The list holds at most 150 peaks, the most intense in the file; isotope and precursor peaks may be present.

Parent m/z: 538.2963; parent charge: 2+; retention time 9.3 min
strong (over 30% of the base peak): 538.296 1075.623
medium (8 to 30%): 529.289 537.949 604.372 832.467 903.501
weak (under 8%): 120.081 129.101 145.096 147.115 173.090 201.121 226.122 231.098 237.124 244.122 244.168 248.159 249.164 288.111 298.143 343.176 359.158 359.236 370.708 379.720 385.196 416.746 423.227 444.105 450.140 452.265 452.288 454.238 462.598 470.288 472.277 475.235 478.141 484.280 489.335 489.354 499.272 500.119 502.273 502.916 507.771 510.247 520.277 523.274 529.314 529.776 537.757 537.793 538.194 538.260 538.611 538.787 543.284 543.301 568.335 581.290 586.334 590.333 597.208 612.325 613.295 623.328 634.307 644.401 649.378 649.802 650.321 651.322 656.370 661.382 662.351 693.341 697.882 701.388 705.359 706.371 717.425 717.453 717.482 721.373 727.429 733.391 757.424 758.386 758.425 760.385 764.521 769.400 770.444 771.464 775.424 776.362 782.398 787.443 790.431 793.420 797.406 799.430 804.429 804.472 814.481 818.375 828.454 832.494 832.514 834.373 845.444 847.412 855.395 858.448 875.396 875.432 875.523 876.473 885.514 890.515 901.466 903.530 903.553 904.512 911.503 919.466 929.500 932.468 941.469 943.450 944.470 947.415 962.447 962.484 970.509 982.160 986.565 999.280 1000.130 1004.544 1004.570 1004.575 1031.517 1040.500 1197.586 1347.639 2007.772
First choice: ATADIDKLTK
ID confidence: high, 90%
Not ruled out: none
Monoisotopic mass: 1074.5921 Da
Matched intensity: 19%
Cleavages seen: 8 of 9
Order not shown by the fragments: K7-L8
Explained peaks: 145.096 [a2]; 147.115 [y1]; 173.090 [b2]; 226.122 [b3-H2O]; 248.159 [y2]; 359.158 [b4]; 359.236 [y6²⁺]; 416.746 [y7²⁺]; 452.265 [y8²⁺]; 454.238 [b5-H2O]; 489.335 [y4]; 529.289 [parent-H2O²⁺]; 604.372 [y5]; 717.453 [y6]; 814.481 [y7-H2O]; 828.454 [b8]; 832.467 [y7]; 885.514 [y8-H2O]; 903.501 [y8]; 904.512 [y8 13C]; 911.503 [b9-H2O]; 929.500 [b9]; 986.565 [y9-H2O]; 1004.570 [y9]

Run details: The digest was prepared with trypsin. Spectra were acquired on Q Exactive HF.